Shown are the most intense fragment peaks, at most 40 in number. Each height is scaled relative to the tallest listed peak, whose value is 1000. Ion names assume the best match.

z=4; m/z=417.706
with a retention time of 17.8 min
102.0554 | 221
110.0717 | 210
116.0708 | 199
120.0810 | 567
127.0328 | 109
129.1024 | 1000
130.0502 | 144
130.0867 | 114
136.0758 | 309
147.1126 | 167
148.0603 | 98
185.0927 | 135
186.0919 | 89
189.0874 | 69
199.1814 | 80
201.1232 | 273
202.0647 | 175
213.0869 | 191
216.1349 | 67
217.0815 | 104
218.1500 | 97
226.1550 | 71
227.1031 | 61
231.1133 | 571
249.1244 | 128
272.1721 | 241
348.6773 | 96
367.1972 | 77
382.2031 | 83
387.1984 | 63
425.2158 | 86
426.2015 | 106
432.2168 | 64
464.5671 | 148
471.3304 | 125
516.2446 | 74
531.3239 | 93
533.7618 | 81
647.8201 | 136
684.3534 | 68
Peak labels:
- 147.11: y1
- 218.15: y2
- 426.20: y7²⁺
- 533.76: y9²⁺
- 647.82: y11²⁺
- 432.22: y11³⁺
- 464.57: y12³⁺
- 348.68: y12⁴⁺
- 129.10: y1-H2O
- 130.09: y1-NH3
- 201.12: y2-NH3
- 102.06: a1
- 249.12: a2
- 110.07: immonium H
- 120.08: immonium F
Sequence: EFPDLSKHNNHMAK
Confidence: 90%
Elemental formula: C72H110N22O22S
Monoisotopic mass: 1666.7886 Da
Explained intensity: 50%
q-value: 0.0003
Precursor neutral mass: 1666.795 Da

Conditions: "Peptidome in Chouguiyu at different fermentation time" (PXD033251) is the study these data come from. The sample is from Siniperca chuatsi. The sample: material: fermented fish (Chouguiyu); treatment: spontaneous fermentation; time: 8 days fermentation; extract: peptide extract (0.01 M HCl, ethanol deproteinised). Digestion protocol: none (no protease). Spectra were recorded on Q Exactive HF using HCD fragmentation.